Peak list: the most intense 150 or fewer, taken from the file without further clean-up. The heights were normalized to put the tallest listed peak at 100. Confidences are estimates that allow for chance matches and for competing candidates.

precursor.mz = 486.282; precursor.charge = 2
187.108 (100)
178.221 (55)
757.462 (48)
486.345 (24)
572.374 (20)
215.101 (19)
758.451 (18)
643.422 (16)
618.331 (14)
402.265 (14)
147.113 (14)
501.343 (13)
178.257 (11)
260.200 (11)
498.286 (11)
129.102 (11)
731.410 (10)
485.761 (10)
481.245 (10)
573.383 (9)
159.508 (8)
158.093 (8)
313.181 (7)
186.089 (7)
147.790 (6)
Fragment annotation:
ion	m/z
y1-H2O	129.102
y1	147.113
int(NA-CO)	158.093
int(NA)	186.089
a2	187.108
b2	215.101
y2	260.200
y4	402.265
y5	501.343
y6	572.374
y7	643.422
y8	757.462
Possible peptides:
- DVNAAVAAIK, 99%
Calculated mass: 970.5447 Da
Backbone bonds with an ion: 7 of 9
Neutral mass: 970.549 Da

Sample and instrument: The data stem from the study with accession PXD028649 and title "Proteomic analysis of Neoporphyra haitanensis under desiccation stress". The sample is from Pyropia haitanensis. Sample conditions: material: thalli; treatment: hydrated (control). The enzyme used for digestion was trypsin. Fragmentation: HCD; instrument: Orbitrap Fusion Lumos.